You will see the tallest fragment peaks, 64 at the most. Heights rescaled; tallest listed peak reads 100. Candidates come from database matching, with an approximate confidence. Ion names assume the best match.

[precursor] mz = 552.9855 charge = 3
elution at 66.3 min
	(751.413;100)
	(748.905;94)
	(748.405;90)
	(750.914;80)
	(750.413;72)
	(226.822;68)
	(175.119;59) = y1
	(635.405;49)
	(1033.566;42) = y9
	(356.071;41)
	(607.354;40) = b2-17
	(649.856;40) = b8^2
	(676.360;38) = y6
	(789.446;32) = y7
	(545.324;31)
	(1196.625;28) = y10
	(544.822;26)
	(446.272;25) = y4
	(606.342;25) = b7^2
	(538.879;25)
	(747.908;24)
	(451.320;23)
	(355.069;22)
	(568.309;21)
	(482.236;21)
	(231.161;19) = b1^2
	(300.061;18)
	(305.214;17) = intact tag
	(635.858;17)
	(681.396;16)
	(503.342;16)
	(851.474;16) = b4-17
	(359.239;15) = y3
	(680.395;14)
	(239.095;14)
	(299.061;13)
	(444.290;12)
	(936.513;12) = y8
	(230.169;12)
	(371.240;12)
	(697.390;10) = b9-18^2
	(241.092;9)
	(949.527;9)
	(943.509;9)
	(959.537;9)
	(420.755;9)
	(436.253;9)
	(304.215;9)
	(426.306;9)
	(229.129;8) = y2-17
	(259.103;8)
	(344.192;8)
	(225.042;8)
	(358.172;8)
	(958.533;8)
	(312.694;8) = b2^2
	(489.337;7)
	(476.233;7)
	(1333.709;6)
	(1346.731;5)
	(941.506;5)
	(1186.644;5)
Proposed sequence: (+304.21)-RYPFLTESLAR [99%]
Chemical formula: C70[13C]7H122N18[15N]2O20
Precursor error: +1.6 ppm
Bond coverage: 8 of 10
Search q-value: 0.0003
Neutral mass: 1655.935 Da
Order taken from the database: T6-E7, L9-A10

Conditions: Cleaved with trypsin. Spectrometer: Orbitrap Fusion Lumos.